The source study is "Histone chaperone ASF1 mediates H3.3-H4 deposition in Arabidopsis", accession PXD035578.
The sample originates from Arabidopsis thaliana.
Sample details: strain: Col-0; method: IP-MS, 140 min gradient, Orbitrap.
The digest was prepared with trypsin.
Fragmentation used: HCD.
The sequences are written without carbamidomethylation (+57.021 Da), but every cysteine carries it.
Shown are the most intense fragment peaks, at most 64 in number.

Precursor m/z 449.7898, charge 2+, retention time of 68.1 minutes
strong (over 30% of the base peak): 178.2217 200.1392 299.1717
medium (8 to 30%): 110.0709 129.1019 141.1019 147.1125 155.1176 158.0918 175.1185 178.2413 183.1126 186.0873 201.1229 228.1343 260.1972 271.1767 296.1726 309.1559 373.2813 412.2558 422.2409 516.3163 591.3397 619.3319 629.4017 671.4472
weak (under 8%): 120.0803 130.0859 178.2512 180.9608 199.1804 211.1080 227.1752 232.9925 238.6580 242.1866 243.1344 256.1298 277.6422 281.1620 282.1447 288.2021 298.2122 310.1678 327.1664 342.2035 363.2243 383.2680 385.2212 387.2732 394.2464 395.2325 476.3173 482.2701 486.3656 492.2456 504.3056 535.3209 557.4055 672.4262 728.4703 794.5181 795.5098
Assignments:
m/z 147.1125: y1
m/z 260.1972: y2
m/z 373.2813: y3
m/z 486.3656: y4
m/z 557.4055: y5
m/z 671.4472: y6
m/z 228.1343: b2
m/z 129.1019: y1-H2O
m/z 130.0859: y1-NH3
m/z 242.1866: y2-H2O
m/z 211.1080: b2-NH3
m/z 200.1392: a2
m/z 298.2122: int(ALI)
m/z 299.1717: int(INA)
m/z 412.2558: int(INAL)
Likeliest peptide: NINALILK
Conf.: 99%
PTMs: none | Matched intensity: 33% | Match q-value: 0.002 | Precursor neutral mass: 897.565 Da | Order not fixed by the main ion series: N1-I2
Further peaks fit a co-eluting peptide: DLRPHVLEVLR (3+, m/z 449.60): y1 175.1185, y2 288.2021, b3 385.2212, y3 387.2732, b4 482.2701, y4 516.3163, b5 619.3319, y5 629.4017, y6 728.4703